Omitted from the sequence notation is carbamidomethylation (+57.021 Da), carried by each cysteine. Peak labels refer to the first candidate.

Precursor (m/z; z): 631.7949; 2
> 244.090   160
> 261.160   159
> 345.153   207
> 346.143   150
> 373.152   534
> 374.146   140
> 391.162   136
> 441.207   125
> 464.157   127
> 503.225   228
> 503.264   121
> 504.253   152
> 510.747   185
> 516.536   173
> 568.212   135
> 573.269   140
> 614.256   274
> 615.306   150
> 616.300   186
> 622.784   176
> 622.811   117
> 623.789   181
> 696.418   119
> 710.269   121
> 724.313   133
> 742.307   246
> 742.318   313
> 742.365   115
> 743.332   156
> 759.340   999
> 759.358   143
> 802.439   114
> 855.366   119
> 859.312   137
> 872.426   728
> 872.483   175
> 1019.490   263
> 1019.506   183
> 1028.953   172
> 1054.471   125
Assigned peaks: 503.225 y3 +LY[+79.9663]K; 759.340 y5 +QQ; 872.426 y6 +L; 1019.490 y7 +F; 244.090 b2 +EN; 391.162 b3 +F; 504.253 b4 +L; 614.256 y4-NH3; 742.318 y5-NH3; 373.152 b3-H2O; 743.332 b6-NH3; 622.784 parent-H2O^2+; 261.160 int FL
ID: ENFLQQLY[+79.9663]K
P(correct): 0.99
Error: +0.7 ppm
Matched intensity: 51%
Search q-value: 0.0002
Source protein: AT-rich interactive domain-containing protein 4B (ARID4B, Q4LE39)
Neutral mass: 1261.575 Da

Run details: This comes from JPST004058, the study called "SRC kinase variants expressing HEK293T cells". Sample organism: Homo sapiens. Experimental condition: strain: HEK293T; material: cell lysate; extract: TiO2 phosphopeptide enrichment. Enzyme used for proteolysis: trypsin.